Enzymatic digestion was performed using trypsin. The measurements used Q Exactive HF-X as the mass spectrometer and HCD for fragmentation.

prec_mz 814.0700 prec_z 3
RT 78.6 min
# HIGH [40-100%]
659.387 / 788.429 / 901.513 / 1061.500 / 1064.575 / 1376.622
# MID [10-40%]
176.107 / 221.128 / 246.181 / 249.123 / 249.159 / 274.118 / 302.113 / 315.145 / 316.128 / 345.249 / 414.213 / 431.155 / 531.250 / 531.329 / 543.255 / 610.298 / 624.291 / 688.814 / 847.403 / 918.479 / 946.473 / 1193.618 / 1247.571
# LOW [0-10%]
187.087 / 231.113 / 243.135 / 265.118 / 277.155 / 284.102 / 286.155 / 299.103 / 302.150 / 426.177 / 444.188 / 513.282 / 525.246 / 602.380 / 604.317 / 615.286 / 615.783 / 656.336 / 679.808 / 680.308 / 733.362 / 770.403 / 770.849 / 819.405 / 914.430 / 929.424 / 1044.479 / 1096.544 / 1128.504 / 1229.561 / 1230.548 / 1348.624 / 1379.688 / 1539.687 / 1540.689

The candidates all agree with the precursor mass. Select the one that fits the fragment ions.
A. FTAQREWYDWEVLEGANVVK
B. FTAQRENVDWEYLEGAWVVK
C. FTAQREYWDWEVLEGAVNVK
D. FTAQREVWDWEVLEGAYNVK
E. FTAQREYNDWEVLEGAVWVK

B, i.e. FTAQRENVDWEYLEGAWVVK. Matched b and y ions: 6 for A, 22 for B, 5 for C, 5 for D and 10 for E.

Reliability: high
Identified fragments:
  1061.500 b9
  788.429 y7
  1064.575 y9
  659.387 y6
  901.513 y8
  1376.622 b11
  1247.571 b10
  946.473 b8
  688.814 b11++
  246.181 y2
  221.128 a2
  1193.618 y10
  847.403 b7
  531.329 y4
  345.249 y3
  249.159 YL-CO internal
  624.291 b10++
  302.113 DW internal
  918.479 a8
  414.213 GAWV internal
  316.128 WE internal
  315.145 GAW internal
  249.123 b2
  531.250 b9++
  274.118 DW-CO internal
  431.155 DWE internal
  1540.689 b12 isotope
  1539.687 b12
  1096.544 y18++
  615.783 b10-NH3++
  680.308 b11-H2O++ isotope
  277.155 YL internal
  231.113 b2-H2O
  444.188 EGAW internal
  1348.624 a11
  1379.688 y11
  819.405 a7
  733.362 b6
  679.808 b11-H2O++
  1044.479 b9-NH3
  615.286 b10-H2O++
  1230.548 b10-NH3
  243.135 LE internal
  604.317 b5
  286.155 WV internal
  1229.561 b10-H2O
  302.150 b3-H2O